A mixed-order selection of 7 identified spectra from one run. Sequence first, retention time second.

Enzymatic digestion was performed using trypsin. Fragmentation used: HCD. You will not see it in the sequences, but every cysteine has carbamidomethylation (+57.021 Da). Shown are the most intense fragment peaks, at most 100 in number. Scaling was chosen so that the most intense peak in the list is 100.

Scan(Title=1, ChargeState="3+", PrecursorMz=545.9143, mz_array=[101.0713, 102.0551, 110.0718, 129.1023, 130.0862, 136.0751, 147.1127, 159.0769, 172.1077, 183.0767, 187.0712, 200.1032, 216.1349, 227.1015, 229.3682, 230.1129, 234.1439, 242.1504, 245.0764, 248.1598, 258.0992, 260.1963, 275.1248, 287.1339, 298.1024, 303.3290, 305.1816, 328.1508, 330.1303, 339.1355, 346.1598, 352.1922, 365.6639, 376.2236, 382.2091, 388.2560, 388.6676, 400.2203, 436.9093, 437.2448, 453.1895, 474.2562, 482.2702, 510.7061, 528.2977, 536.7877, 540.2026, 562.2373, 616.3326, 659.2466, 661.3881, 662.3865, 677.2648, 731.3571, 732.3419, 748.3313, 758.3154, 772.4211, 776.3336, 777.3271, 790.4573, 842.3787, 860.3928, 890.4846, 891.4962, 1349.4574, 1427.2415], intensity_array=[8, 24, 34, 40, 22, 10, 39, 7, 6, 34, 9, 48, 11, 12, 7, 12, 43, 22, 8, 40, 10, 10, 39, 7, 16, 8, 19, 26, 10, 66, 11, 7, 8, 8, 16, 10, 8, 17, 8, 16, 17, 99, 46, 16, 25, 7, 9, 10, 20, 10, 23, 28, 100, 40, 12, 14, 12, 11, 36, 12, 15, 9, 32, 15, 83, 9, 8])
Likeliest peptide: HHATDDVEDAAPETK - near certain, 99%
Fragment ions: 102.0551 -> imm E; 110.0718 -> imm H; 129.1023 -> y1-H2O; 130.0862 -> y1-NH3; 147.1127 -> y1; 159.0769 -> internal DA-CO; 187.0712 -> internal DA; 227.1015 -> internal PE; 245.0764 -> internal ED; 248.1598 -> y2; 275.1248 -> b2; 328.1508 -> b3-H2O; 330.1303 -> b6-H2O²⁺; 339.1355 -> b6²⁺; 346.1598 -> b3; 388.6676 -> b7²⁺; 453.1895 -> b8²⁺; 474.2562 -> y4; 510.7061 -> b9²⁺; 562.2373 -> b5; 616.3326 -> y6; 659.2466 -> b6-H2O; 677.2648 -> b6; 731.3571 -> y7; 758.3154 -> b7-H2O; 776.3336 -> b7; 842.3787 -> y8-H2O; 860.3928 -> y8
Recorded at 33.7 min

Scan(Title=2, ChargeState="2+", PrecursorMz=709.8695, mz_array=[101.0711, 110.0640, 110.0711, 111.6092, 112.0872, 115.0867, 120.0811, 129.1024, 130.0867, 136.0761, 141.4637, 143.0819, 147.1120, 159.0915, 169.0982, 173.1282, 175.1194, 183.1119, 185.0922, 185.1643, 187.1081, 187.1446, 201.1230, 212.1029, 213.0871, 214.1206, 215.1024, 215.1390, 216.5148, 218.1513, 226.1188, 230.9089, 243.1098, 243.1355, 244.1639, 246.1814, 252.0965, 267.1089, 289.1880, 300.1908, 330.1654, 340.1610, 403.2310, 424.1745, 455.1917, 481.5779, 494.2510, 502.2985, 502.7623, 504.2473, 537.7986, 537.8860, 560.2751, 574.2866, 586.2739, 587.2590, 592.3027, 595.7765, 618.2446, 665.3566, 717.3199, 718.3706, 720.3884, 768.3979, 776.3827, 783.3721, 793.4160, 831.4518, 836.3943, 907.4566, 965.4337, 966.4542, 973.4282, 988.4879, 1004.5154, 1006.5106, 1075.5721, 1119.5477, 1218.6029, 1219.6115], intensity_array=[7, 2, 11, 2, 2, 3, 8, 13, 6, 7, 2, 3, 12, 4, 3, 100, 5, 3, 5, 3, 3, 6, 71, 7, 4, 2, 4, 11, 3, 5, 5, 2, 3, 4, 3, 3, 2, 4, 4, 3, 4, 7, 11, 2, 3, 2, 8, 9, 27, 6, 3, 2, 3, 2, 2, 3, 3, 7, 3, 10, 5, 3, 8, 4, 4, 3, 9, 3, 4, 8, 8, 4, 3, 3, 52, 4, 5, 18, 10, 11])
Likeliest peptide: SIVDPNQYVNAAK - near certain, 99%
Fragment ions: 101.0711 -> imm Q; 115.0867 -> internal AA-CO; 129.1024 -> y1-H2O; 130.0867 -> y1-NH3; 136.0761 -> imm Y; 143.0819 -> internal AA; 147.1120 -> y1; 173.1282 -> a2; 183.1119 -> b2-H2O; 185.0922 -> internal DP-CO; 187.1081 -> internal VD-CO; 201.1230 -> b2; 212.1029 -> internal PN; 213.0871 -> internal DP; 214.1206 -> internal VN; 215.1024 -> internal VD; 218.1513 -> y2; 243.1098 -> internal NQ; 289.1880 -> y3; 300.1908 -> b3; 340.1610 -> internal PNQ; 403.2310 -> y4; 455.1917 -> internal DPNQ; 494.2510 -> y9-NH3²⁺; 502.2985 -> y5; 502.7623 -> y9²⁺; 560.2751 -> y10²⁺; 665.3566 -> y6; 776.3827 -> y7-NH3; 793.4160 -> y7; 907.4566 -> y8; 1004.5154 -> y9; 1119.5477 -> y10; 1218.6029 -> y11; 1219.6115 -> y11+i
Recorded at 77.8 min

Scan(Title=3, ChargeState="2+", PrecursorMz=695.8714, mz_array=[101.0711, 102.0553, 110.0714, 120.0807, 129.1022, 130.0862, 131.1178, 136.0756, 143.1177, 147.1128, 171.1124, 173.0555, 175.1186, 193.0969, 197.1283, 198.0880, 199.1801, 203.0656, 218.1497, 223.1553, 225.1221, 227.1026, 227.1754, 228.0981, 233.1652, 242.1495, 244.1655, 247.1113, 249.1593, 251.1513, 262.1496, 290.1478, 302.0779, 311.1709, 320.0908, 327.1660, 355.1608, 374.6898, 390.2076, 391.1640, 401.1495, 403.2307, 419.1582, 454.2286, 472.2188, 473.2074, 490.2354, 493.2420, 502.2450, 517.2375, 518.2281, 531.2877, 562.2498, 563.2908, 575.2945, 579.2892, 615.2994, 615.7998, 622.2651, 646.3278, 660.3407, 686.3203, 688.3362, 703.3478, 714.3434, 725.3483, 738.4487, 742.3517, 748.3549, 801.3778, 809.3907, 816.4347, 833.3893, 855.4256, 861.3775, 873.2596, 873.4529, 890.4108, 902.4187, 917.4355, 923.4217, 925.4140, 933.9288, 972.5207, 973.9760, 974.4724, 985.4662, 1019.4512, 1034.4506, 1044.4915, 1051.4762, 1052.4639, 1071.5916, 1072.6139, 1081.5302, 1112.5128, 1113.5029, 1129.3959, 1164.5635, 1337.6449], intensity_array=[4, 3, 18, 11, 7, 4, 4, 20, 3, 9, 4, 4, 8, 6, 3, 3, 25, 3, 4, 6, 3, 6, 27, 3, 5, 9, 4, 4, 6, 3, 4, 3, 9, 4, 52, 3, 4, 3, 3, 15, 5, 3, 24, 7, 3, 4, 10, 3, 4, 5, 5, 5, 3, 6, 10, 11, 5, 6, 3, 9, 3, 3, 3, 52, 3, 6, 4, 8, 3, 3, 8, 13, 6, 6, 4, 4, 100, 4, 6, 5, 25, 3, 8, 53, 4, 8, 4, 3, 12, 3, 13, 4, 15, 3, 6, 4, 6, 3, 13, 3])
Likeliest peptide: LLLQNDYQNAAK - near certain, 99%
Fragment ions: 101.0711 -> imm Q; 129.1022 -> y1-H2O; 130.0862 -> y1-NH3; 136.0756 -> imm Y; 147.1128 -> y1; 199.1801 -> a2; 218.1497 -> y2; 227.1754 -> b2; 403.2307 -> y4; 517.2375 -> y9-H2O²⁺; 531.2877 -> y5; 923.4217 -> y8; 1034.4506 -> y9-NH3; 1051.4762 -> y9; 1164.5635 -> y10
Recorded at 67.5 min

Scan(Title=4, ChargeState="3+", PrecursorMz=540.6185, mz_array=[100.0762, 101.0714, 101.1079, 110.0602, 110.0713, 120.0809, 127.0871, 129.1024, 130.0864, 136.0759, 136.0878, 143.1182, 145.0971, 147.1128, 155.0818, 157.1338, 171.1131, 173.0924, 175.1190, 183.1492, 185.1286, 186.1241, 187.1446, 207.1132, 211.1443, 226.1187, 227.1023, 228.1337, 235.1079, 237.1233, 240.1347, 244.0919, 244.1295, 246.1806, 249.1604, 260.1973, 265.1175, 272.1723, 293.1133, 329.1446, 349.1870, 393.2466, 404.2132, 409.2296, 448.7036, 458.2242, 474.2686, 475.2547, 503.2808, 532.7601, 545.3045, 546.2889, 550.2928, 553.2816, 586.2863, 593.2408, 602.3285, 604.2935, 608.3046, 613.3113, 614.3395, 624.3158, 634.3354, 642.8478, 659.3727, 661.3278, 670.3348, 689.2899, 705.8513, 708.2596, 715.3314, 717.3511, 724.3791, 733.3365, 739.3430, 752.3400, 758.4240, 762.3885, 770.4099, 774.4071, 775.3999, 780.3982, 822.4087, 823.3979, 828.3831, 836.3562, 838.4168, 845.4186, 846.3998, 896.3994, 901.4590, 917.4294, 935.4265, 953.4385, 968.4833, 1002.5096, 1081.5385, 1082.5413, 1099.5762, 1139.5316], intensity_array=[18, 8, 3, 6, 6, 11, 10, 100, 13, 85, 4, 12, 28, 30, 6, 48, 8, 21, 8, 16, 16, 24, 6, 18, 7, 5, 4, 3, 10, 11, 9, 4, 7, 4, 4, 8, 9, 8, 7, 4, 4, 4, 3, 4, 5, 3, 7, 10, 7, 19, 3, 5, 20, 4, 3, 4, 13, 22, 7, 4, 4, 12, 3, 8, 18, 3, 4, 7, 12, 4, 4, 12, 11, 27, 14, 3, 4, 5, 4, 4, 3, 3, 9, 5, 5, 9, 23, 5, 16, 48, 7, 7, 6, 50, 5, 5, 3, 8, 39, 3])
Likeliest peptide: ATYGKPTNQGVNELK - near certain, 99%
Fragment ions: 101.0714 -> imm Q; 101.1079 -> imm K; 129.1024 -> y1-H2O; 130.0864 -> y1-NH3; 136.0759 -> imm Y; 145.0971 -> a2; 147.1128 -> y1; 155.0818 -> b2-H2O; 173.0924 -> b2; 260.1973 -> y2; 349.1870 -> internal YGK; 503.2808 -> y4; 550.2928 -> y10²⁺; 614.3395 -> y11²⁺; 634.3354 -> y12-NH3²⁺; 642.8478 -> y12²⁺; 659.3727 -> y6; 724.3791 -> y13²⁺; 770.4099 -> y7-NH3; 1002.5096 -> y9; 1082.5413 -> y10-NH3; 1099.5762 -> y10
Recorded at 42.6 min

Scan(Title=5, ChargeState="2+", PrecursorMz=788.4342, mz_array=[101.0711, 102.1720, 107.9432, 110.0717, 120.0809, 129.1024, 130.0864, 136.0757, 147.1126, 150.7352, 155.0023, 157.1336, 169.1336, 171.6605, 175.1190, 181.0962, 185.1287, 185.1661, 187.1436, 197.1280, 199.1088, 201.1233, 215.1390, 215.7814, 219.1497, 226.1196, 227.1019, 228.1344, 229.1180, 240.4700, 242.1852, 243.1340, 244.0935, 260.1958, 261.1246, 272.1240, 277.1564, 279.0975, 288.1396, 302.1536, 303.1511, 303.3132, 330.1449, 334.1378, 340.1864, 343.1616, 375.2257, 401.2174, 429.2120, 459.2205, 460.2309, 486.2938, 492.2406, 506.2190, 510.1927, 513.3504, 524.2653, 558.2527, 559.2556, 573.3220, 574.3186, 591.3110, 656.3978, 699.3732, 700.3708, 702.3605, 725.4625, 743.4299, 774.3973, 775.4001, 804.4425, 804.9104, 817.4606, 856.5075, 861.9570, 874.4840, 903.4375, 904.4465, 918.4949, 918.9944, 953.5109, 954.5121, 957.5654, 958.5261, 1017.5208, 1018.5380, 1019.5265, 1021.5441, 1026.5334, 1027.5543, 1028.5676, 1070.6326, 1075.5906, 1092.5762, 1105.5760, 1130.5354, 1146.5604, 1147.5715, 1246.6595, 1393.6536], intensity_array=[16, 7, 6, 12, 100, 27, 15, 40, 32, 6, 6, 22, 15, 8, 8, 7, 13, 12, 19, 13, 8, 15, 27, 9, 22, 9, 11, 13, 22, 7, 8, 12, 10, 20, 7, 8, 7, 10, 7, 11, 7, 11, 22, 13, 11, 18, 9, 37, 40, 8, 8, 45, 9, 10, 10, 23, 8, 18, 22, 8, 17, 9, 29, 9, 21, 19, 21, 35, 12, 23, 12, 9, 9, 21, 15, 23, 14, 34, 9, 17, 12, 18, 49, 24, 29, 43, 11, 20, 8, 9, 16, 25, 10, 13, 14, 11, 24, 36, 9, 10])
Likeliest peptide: AGVDYLTISPALLDK - very likely, 95%
Fragment ions: 101.0711 -> a2; 129.1024 -> y1-H2O; 130.0864 -> y1-NH3; 136.0757 -> imm Y; 147.1126 -> y1; 228.1344 -> b3; 343.1616 -> b4; 375.2257 -> y3; 506.2190 -> b5; 656.3978 -> y6; 743.4299 -> y7; 856.5075 -> y8; 957.5654 -> y9; 1017.5208 -> b10; 1070.6326 -> y10
Recorded at 114.1 min

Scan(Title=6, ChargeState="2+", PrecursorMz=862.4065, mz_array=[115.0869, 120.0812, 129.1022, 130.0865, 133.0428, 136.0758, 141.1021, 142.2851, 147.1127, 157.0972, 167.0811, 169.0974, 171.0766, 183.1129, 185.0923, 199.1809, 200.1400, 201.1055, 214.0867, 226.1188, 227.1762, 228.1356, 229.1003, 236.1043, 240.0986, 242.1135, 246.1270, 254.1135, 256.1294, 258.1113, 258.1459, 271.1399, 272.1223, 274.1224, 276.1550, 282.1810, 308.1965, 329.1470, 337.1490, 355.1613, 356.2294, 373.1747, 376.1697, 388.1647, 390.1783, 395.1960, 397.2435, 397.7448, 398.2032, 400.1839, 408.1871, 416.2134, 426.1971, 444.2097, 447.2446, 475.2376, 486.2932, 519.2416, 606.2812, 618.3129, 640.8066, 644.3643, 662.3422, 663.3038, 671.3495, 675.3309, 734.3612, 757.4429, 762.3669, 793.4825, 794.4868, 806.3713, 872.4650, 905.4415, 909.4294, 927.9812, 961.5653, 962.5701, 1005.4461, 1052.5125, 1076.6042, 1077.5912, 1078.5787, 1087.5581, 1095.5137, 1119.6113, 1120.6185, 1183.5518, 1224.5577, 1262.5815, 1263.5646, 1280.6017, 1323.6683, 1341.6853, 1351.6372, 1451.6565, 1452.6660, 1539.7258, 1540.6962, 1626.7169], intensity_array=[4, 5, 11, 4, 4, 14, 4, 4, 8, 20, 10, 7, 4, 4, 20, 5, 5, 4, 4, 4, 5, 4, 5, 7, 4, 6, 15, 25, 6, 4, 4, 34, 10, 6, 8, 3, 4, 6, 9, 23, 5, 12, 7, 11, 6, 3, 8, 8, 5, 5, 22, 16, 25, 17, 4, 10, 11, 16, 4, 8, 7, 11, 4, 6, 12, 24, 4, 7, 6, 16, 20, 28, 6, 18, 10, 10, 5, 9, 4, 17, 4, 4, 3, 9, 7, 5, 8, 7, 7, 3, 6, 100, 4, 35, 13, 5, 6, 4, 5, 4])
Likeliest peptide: PSSTAPMFVMGVNEEK - near certain, 99%
Fragment ions: 120.0812 -> imm F; 129.1022 -> y1-H2O; 130.0865 -> y1-NH3; 141.1021 -> internal AP-CO; 147.1127 -> y1; 157.0972 -> a2; 167.0811 -> b2-H2O; 169.0974 -> internal AP; 185.0923 -> b2; 201.1055 -> internal PM-CO; 229.1003 -> internal PM; 254.1135 -> b3-H2O; 258.1459 -> y2-H2O; 271.1399 -> internal GVN; 272.1223 -> b3; 276.1550 -> y2; 355.1613 -> b4-H2O; 373.1747 -> b4; 376.1697 -> internal PMF; 400.1839 -> internal GVNE; 416.2134 -> a5; 426.1971 -> b5-H2O; 444.2097 -> b5; 475.2376 -> internal PMFV; 519.2416 -> y4; 606.2812 -> internal PMFVM; 618.3129 -> y5; 640.8066 -> y11²⁺; 663.3038 -> internal PMFVMG; 675.3309 -> y6; 806.3713 -> y7; 905.4415 -> y8; 1052.5125 -> y9; 1183.5518 -> y10; 1262.5815 -> y11-H2O; 1263.5646 -> y11-NH3; 1280.6017 -> y11; 1351.6372 -> y12; 1539.7258 -> y14
Recorded at 110.3 min

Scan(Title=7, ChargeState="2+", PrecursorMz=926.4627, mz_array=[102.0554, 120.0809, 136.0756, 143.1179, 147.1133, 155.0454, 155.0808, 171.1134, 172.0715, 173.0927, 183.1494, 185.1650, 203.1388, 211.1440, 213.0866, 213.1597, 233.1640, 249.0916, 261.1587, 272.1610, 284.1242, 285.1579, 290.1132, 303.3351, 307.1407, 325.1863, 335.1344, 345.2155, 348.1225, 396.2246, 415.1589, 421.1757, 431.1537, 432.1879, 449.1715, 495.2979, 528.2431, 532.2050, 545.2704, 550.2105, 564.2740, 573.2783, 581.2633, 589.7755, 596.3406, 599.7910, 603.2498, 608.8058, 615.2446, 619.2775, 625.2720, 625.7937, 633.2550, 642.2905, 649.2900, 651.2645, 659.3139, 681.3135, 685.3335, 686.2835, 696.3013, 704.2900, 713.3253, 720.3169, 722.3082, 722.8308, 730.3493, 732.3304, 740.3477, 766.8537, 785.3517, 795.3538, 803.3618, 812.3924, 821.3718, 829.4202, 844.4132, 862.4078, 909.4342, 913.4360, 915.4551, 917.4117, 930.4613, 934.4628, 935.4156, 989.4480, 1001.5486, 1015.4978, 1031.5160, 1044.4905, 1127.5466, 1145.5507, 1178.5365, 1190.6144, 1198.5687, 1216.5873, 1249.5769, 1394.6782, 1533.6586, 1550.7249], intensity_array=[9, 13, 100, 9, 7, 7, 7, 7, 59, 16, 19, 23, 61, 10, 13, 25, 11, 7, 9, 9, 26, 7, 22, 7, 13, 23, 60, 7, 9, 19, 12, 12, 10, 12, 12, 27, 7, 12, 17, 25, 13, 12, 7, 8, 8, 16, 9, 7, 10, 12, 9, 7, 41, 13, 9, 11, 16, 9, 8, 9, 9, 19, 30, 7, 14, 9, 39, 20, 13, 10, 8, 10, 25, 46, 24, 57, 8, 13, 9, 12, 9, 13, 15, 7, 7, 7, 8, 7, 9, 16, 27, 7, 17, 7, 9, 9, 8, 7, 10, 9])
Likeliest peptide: GNYPINAVTTM[Oxidation]AETAVIA - near certain, 98%
Fragment ions: 102.0554 -> imm E; 136.0756 -> imm Y; 155.0454 -> b2-NH3; 172.0715 -> b2; 203.1388 -> y2; 272.1610 -> internal AVT; 285.1579 -> internal NAV; 307.1407 -> a3; 325.1863 -> internal PIN; 335.1344 -> b3; 348.1225 -> internal M[Oxidation]AE; 396.2246 -> internal PINA; 415.1589 -> b4-NH3; 421.1757 -> internal TTM[Oxidation]A; 432.1879 -> b4; 449.1715 -> internal TM[Oxidation]AE; 528.2431 -> b5-NH3; 545.2704 -> b5; 596.3406 -> internal PINAVT; 642.2905 -> b6-NH3; 659.3139 -> b6; 713.3253 -> b7-NH3; 730.3493 -> b7; 812.3924 -> b8-NH3; 829.4202 -> b8; 913.4360 -> b9-NH3; 930.4613 -> b9; 1031.5160 -> b10; 1249.5769 -> b12; 1550.7249 -> b15
Recorded at 112.0 min